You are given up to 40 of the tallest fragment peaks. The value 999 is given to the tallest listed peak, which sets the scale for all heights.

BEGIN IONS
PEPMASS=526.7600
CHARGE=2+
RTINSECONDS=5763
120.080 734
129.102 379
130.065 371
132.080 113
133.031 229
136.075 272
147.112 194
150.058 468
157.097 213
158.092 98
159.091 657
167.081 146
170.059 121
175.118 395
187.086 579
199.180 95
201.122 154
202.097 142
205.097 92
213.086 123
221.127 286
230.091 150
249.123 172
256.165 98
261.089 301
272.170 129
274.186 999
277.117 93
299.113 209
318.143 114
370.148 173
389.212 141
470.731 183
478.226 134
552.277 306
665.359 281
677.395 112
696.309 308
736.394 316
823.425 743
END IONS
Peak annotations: y1 +R 175.118; y2 +V 274.186; y3 +D 389.212; y4 +Y 552.277; y5 +L 665.359; y6 +A 736.394; y7 +S 823.425; b1 +[Carbamyl]-W 230.091; y1-NH3 158.092; b2-H2O 299.113; b3-H2O 370.148; a1 202.097; Y immonium 136.075; W immonium 159.091
Rank 1: [Carbamyl]-WSALYDVR [secure, 99%]
Modified residues: carbamylation on the N-terminus
Chemical formula: C48H69N13O14
Precursor error: -3.1 ppm
Share of listed intensity explained: 45%
Bonds covered: 7 of 7
From protein: Ubiquitin-conjugating enzyme E2 C (UBE2C, O00762)

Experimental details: Sample source (organism): Homo sapiens. Recorded for this sample: run type: fraction series; strain: HEK293; material: cells; dose: 1 mg peptide; fraction: 01. Protease: trypsin. Fragmentation | HCD.